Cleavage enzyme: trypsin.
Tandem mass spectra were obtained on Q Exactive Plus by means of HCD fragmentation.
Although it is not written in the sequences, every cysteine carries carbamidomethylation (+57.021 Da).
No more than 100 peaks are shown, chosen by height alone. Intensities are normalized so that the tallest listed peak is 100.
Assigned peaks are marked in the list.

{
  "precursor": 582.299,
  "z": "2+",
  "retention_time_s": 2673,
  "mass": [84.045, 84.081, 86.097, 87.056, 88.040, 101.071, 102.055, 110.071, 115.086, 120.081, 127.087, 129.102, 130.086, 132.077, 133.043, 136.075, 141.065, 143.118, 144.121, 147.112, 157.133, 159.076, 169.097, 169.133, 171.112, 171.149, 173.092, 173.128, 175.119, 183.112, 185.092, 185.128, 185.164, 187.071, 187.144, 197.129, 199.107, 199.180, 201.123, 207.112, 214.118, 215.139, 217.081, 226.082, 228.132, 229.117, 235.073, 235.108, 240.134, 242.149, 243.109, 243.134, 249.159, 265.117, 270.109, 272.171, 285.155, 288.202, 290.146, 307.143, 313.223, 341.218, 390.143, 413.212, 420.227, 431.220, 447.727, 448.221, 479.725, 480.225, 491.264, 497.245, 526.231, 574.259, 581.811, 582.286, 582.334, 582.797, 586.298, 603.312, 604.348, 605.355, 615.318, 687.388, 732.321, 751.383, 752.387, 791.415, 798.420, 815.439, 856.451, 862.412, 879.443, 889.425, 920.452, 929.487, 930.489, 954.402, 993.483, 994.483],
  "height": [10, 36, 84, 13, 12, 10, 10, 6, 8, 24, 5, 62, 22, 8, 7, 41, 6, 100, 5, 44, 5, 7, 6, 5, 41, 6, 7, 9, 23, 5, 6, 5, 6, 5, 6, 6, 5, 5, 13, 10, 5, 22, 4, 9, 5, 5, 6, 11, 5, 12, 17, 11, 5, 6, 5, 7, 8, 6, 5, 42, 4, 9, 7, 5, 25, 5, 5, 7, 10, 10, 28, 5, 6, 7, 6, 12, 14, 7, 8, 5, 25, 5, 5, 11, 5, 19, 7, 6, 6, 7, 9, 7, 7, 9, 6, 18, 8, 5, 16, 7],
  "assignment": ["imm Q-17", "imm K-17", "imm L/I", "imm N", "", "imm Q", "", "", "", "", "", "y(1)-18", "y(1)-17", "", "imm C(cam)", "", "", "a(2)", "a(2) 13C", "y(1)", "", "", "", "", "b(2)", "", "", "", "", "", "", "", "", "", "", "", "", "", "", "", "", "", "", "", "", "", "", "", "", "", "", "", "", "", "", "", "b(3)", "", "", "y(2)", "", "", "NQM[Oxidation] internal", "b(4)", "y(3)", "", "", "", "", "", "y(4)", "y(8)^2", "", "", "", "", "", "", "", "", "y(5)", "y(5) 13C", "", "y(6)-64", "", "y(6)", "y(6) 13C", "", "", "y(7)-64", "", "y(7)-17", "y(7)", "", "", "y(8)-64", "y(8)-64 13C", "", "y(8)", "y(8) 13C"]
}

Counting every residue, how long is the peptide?
10 residues long.

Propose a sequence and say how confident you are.
- AVNQM[Oxidation]LALCK 0.99